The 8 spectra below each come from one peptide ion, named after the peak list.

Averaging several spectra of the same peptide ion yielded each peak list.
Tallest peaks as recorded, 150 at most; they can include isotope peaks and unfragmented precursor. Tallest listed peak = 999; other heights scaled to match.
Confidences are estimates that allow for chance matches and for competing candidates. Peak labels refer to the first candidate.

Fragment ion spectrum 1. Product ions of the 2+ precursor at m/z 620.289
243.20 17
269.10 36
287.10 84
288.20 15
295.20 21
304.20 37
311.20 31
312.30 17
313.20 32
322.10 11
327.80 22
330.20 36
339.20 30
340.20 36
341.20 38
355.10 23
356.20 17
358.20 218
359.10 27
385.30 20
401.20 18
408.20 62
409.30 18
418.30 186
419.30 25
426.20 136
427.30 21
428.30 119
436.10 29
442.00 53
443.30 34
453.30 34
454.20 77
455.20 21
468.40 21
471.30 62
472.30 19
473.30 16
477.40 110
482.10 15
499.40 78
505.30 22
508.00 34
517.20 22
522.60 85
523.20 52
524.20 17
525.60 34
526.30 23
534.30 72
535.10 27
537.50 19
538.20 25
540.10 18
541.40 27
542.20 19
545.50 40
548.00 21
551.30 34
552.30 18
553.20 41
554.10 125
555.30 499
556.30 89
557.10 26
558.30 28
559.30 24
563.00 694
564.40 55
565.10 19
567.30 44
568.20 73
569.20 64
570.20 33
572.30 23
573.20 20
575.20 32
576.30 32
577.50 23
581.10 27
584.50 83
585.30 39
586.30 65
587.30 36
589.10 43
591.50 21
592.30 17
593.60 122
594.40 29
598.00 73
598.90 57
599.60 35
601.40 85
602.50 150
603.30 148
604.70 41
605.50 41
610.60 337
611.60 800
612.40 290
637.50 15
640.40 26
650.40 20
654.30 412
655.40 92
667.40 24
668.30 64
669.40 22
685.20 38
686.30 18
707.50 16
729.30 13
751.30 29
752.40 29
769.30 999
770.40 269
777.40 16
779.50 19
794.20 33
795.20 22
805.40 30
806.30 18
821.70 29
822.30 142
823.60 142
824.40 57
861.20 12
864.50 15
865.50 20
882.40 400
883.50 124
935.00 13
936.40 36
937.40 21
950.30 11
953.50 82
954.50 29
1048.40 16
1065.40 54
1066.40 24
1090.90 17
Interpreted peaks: 304.20 (y2 +ER); 418.30 (y3 +N); 555.30 (y4 +H); 654.30 (y5 +V); 769.30 (y6 +D); 882.40 (y7 +I); 953.50 (y8 +A); 477.40 (y8^2); 563.00 (y10^2 +GN); 287.10 (b3 +DGN); 358.20 (b4 +A); 586.30 (b6 +ID); 685.20 (b7 +V); 822.30 (b8 +H); 1065.40 (b10 +NE); 538.20 (y4-NH3); 751.30 (y6-H2O); 269.10 (b3-H2O); 454.20 (b5-NH3); 568.20 (b6-H2O); 668.30 (b7-NH3); 805.40 (b8-NH3); 330.20 (a4); 611.60 (prec-H2O^2); 359.10 (b4 iso1); 419.30 (y3 iso1); 455.20 (b5-NH3 iso1); 556.30 (y4 iso1); 655.40 (y5 iso1); 669.40 (b7-NH3 iso1); 686.30 (b7 iso1); 770.40 (y6 iso1); 806.30 (b8-NH3 iso1); 883.50 (y7 iso1); 954.50 (y8 iso1); 1066.40 (b10 iso1)
Suggested sequence: DGNAIDVHNER
Confidence: near certain, 99%
Monoisotopic mass: 1238.5640 Da; Matched intensity: 57%; Cleavages seen: 9 of 10

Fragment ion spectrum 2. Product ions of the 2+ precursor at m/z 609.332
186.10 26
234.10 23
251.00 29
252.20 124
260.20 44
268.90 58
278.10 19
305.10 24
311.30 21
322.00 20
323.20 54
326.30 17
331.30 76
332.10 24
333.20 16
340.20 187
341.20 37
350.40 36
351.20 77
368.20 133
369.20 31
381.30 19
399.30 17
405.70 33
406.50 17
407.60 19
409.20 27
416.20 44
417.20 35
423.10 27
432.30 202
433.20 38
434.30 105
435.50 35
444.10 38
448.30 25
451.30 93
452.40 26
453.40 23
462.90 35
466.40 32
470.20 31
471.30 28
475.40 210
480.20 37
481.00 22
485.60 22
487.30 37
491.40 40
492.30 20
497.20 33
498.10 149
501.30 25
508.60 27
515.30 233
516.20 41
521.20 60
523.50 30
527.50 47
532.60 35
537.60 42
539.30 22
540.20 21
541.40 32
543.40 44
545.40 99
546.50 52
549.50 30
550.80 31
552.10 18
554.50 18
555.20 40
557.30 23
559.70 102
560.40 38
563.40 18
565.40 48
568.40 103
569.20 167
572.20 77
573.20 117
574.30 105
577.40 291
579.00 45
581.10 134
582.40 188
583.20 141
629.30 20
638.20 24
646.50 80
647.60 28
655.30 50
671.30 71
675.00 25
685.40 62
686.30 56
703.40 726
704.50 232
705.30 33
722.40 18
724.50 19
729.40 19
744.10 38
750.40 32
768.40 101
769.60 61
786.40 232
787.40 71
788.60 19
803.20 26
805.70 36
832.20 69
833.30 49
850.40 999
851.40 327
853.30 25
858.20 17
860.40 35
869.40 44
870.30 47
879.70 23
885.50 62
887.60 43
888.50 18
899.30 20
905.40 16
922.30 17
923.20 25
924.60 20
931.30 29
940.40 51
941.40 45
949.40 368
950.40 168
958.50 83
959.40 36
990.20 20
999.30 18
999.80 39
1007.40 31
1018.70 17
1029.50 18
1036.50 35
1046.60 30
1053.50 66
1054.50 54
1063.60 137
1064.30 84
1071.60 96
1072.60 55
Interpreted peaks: 260.20 (y2 +LK); 331.30 (y3 +A); 432.30 (y4 +T); 545.40 (y5 +I); 646.50 (y6 +T); 703.40 (y7 +G); 850.40 (y8 +M[+15.9949]); 949.40 (y9 +V); 475.40 (y9^2); 1063.60 (y10 +N); 581.10 (y11^2 +P); 368.20 (b4); 515.30 (b5 +M[+15.9949]); 572.20 (b6 +G); 786.40 (b8 +TI); 958.50 (b10 +TA); 1071.60 (b11 +L); 685.40 (y7-H2O); 1046.60 (y10-NH3); 252.20 (b3-NH3); 351.20 (b4-NH3); 497.20 (b5-H2O); 498.10 (b5-NH3); 555.20 (b6-NH3); 655.30 (b7-H2O); 768.40 (b8-H2O); 869.40 (b9-H2O); 340.20 (a4); 369.20 (b4 iso1); 433.20 (y4 iso1); 516.20 (b5 iso1); 647.60 (y6 iso1); 704.50 (y7 iso1); 769.60 (b8-H2O iso1); 787.40 (b8 iso1); 851.40 (y8 iso1); 950.40 (y9 iso1); 959.40 (b10 iso1); 1072.60 (b11 iso1)
Suggested sequence: GPNVM[+15.9949]GTITALK
Confidence: near certain, 99%
Monoisotopic mass: 1216.6486 Da; Matched intensity: 56%; Cleavages seen: 11 of 11

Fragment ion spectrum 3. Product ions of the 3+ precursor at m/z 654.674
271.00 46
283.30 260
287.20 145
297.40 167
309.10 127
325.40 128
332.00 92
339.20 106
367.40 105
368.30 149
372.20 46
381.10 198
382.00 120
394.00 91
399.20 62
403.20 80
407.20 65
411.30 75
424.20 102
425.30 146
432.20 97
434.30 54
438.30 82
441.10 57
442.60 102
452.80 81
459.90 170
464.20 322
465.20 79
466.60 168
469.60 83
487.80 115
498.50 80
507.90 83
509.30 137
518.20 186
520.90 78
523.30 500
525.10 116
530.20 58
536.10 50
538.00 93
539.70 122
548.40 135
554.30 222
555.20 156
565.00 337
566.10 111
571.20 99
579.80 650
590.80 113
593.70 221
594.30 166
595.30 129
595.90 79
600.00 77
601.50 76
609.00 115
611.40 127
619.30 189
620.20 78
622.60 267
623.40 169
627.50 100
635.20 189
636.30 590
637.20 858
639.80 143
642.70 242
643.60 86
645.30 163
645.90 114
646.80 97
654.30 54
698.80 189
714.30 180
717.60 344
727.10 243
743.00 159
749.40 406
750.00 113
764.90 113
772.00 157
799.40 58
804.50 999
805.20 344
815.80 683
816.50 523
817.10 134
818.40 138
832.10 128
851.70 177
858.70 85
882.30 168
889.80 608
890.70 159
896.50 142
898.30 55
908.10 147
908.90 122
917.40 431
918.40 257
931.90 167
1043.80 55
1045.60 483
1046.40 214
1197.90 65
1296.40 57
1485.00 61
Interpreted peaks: 407.20 (y3 +FLK); 554.30 (y4 +F); 717.60 (y5 +Y); 804.50 (y6 +S); 917.40 (y7 +I); 815.80 (y14^2); 889.80 (y15^2 +F); 1045.60 (b10); 523.30 (b10^2); 579.80 (b11^2 +I); 411.30 (b4-H2O); 799.40 (b8-H2O); 918.40 (y7 iso1); 1046.40 (b10 iso1)
Suggested sequence: ALFPSGPM[+15.9949]DLISYFFLK
Confidence: near certain, 99%
Monoisotopic mass: 1961.0009 Da; Matched intensity: 28%; Cleavages seen: 7 of 16

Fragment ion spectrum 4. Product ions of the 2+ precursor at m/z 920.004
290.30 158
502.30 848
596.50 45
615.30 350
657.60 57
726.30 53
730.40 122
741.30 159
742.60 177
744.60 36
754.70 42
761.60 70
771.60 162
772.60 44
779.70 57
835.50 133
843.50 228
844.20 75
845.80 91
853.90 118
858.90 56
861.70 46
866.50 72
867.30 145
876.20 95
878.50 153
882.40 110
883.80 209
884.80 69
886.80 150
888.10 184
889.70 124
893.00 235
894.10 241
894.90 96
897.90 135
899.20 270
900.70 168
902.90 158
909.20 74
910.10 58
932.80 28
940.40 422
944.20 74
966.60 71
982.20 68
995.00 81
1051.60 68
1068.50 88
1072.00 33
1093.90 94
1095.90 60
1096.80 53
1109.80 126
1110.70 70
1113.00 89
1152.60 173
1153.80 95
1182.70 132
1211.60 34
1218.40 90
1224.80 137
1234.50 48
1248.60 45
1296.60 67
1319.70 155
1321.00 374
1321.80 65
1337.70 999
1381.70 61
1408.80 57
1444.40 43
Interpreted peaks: 502.30 (y4); 615.30 (y5 +I); 730.40 (y6 +D); 843.50 (y7 +I); 940.40 (y8 +P); 1068.50 (y9 +Q); 1182.70 (y10 +N); 1408.80 (y12 +LL); 761.60 (y13^2 +L); 657.60 (b6); 771.60 (b7 +N); 1109.80 (b10 +QPI); 1224.80 (b11 +D); 1337.70 (b12 +I); 1051.60 (y9-NH3); 754.70 (b7-NH3); 1319.70 (b12-H2O); 290.30 (y2 or a3); 772.60 (b7 iso1); 1110.70 (b10 iso1)
Suggested sequence: FAVLLLNQPIDIPDDR
Confidence: near certain, 99%
Monoisotopic mass: 1837.9938 Da; Matched intensity: 44%; Cleavages seen: 9 of 15

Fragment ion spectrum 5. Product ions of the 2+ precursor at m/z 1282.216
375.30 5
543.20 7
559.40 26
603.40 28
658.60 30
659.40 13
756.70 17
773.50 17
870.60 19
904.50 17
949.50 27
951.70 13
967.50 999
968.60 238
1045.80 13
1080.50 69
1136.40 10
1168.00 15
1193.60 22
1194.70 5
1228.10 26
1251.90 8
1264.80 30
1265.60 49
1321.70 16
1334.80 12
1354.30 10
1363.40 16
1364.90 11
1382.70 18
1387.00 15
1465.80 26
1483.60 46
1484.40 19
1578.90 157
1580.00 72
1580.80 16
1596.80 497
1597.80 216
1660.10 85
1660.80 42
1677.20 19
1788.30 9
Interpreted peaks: 559.40 (y5); 658.60 (y6 +V); 967.50 (y9 +PPD); 1080.50 (y10 +L); 1193.60 (y11 +L); 1660.10 (y15); 1483.60 (b13); 1596.80 (b14 +L); 949.50 (y9-H2O); 1465.80 (b13-H2O); 1578.90 (b14-H2O); 659.40 (y6 iso1); 968.60 (y9 iso1); 1194.70 (y11 iso1); 1484.40 (b13 iso1); 1580.00 (b14-H2O iso1); 1597.80 (b14 iso1)
Suggested sequence: FVQVSQSQPIQQLLPPDVLASIR
Confidence: very likely, 90%
Monoisotopic mass: 2562.4170 Da; Matched intensity: 85%; Cleavages seen: 6 of 22

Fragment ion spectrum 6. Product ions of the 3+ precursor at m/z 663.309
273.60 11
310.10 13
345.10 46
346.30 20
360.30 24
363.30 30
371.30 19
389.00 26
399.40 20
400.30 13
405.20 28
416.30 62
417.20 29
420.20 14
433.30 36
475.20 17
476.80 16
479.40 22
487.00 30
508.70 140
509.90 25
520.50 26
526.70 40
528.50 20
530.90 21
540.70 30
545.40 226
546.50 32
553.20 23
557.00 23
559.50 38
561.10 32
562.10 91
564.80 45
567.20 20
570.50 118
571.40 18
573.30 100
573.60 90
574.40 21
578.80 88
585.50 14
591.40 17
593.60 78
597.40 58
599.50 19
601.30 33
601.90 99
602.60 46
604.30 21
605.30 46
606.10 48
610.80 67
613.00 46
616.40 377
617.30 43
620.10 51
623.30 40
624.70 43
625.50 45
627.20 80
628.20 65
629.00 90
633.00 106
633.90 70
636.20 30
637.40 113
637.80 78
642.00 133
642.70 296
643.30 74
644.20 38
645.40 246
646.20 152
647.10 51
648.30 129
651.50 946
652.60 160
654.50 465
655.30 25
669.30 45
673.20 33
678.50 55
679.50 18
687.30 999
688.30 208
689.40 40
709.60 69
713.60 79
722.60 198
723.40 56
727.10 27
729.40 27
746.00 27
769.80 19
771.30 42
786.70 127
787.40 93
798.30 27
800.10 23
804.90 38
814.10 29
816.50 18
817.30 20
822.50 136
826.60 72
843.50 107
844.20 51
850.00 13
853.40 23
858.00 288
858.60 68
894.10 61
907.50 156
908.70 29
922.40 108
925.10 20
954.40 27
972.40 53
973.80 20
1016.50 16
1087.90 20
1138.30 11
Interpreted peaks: 416.30 (y4); 545.40 (y5 +E); 616.40 (y6 +A); 843.50 (y9 +GVA); 1016.50 (b9); 508.70 (b9^2); 573.30 (b10^2 +E); 601.90 (b11^2 +G); 651.50 (b12^2 +V); 722.60 (b14^2 +AA); 822.50 (b16^2 +EA); 858.00 (b17^2 +A); 907.50 (b18^2 +V); 578.80 (y12-H2O^2); 546.50 (y5 iso1); 617.30 (y6 iso1)
Suggested sequence: HKAEM[+15.9949]NSSDEGVAAEAAVR
Confidence: near certain, 99%
Monoisotopic mass: 1986.9065 Da; Matched intensity: 31%; Cleavages seen: 10 of 18

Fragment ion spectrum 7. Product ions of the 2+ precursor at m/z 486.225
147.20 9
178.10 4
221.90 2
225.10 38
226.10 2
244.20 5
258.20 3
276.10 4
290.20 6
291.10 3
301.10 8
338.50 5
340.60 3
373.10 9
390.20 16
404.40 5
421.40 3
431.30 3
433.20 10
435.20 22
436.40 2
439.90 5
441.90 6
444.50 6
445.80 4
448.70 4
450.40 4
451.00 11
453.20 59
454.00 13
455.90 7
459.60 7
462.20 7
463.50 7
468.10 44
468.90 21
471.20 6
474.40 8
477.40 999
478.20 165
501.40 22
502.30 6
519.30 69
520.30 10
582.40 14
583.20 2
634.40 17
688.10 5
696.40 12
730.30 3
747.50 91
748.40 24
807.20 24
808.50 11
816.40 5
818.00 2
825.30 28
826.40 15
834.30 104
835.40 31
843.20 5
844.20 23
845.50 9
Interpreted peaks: 519.30 (y4); 747.50 (y6 +LD); 834.30 (y7 +S); 225.10 (b2 +HS); 453.20 (b4 +LD); 825.30 (b7 +ENE); 501.40 (y4-H2O); 435.20 (b4-H2O); 807.20 (b7-H2O); 477.40 (prec-H2O^2); 436.40 (b4-H2O iso1); 502.30 (y4-H2O iso1); 520.30 (y4 iso1); 748.40 (y6 iso1); 826.40 (b7 iso1); 835.40 (y7 iso1)
Suggested sequence: HSLDENEK
Confidence: near certain, 99%
Monoisotopic mass: 970.4356 Da; Matched intensity: 74%; Cleavages seen: 4 of 7

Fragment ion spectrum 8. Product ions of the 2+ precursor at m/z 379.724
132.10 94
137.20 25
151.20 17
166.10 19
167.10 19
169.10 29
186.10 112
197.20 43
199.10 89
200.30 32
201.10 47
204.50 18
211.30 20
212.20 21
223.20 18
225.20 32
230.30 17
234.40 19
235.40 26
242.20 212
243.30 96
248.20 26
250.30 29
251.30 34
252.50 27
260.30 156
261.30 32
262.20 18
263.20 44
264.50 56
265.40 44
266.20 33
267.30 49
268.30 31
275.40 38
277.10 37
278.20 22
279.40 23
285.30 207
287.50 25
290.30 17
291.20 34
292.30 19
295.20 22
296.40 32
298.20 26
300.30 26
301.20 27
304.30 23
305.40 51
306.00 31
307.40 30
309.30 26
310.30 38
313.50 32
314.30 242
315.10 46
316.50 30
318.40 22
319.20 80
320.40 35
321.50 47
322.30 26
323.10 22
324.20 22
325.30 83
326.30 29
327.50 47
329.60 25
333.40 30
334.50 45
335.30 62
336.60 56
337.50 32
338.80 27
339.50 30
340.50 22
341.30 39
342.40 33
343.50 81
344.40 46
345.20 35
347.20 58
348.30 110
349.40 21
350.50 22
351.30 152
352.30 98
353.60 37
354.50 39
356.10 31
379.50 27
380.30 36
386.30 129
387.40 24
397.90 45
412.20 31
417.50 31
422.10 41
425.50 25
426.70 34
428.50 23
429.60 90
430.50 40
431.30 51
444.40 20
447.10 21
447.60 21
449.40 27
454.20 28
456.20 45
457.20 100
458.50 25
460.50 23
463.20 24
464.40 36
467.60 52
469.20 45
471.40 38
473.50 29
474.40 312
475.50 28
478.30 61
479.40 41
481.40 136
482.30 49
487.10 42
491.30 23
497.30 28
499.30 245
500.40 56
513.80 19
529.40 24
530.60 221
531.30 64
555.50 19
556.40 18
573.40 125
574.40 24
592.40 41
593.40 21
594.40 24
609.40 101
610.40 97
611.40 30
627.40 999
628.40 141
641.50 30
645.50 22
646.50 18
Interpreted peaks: 132.10 (y1 +L); 260.30 (y2 +Q); 474.40 (y4 +TL); 573.40 (y5 +V); 186.10 (b2 +GQ); 285.30 (b3 +V); 386.30 (b4 +T); 499.30 (b5 +L); 627.40 (b6 +Q); 242.20 (y2-H2O); 169.10 (b2-NH3); 481.40 (b5-H2O); 609.40 (b6-H2O); 387.40 (b4 iso1); 475.50 (y4 iso1); 500.40 (b5 iso1); 574.40 (y5 iso1); 628.40 (b6 iso1)
Suggested sequence: GQVTLQL
Confidence: very likely, 95%
Monoisotopic mass: 757.4334 Da; Matched intensity: 37%; Cleavages seen: 5 of 6

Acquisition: The material is from Schizosaccharomyces pombe. Which fragmentation method? CID. Fragment m/z values are accurate only to about 0.5.